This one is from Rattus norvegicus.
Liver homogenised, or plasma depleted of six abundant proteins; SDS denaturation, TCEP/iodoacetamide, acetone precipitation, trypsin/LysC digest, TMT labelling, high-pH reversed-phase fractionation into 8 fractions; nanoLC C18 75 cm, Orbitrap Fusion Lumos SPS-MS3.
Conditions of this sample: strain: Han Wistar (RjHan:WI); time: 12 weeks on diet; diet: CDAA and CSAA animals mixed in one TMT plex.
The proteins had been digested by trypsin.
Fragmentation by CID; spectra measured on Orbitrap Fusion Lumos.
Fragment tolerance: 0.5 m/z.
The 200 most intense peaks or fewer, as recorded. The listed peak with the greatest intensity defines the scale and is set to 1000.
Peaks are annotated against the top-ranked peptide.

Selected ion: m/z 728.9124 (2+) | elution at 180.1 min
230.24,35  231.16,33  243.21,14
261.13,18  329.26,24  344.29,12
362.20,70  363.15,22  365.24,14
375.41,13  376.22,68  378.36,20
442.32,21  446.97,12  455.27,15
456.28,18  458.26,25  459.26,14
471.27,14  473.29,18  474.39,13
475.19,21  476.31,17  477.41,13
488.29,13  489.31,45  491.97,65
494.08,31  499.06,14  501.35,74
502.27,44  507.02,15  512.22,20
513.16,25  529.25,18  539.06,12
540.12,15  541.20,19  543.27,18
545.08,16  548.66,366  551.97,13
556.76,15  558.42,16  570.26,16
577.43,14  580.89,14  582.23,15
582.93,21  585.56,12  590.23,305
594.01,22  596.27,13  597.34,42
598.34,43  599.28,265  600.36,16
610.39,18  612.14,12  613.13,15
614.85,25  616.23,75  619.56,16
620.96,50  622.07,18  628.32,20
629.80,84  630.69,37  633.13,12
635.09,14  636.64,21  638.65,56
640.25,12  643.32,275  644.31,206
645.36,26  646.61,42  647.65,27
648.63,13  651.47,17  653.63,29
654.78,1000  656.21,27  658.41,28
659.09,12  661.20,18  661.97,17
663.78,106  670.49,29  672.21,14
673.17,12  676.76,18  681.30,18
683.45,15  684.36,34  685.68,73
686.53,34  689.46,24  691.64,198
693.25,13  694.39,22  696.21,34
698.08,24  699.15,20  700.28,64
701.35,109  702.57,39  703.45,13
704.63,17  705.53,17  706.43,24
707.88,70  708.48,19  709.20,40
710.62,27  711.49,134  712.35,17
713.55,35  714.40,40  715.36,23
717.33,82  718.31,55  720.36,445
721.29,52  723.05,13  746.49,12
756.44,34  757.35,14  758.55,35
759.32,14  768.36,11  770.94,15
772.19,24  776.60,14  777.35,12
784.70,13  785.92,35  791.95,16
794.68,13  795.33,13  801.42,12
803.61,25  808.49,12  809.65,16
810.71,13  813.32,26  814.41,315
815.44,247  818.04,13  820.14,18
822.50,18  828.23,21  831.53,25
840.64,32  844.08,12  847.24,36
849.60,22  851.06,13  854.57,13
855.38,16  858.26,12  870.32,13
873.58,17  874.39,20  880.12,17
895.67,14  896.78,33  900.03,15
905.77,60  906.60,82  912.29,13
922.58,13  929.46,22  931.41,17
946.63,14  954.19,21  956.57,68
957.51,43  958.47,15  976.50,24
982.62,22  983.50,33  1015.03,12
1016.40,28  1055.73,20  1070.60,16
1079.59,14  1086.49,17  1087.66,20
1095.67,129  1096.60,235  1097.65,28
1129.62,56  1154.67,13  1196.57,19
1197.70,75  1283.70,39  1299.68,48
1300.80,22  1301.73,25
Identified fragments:
y3 362.20
y6 643.32
y9 956.57
b3 501.35
b6 814.41
b8 982.62
b9 1095.67
precursor-H2O^2 720.36
y3 isotope 363.15
y9 isotope 957.51
Potential peptides:
1. (+229.16)-SAIQANPALTEL (98%)
Modifications: a TMT 6/10/11-plex tag on the N-terminus
Molecular formula: C61[13C]4H110N15[15N]O21
Mass error: -2.3 ppm
Bond coverage: 4 of 11
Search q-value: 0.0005
From protein: Ribonuclease inhibitor (Rnh1, P29315)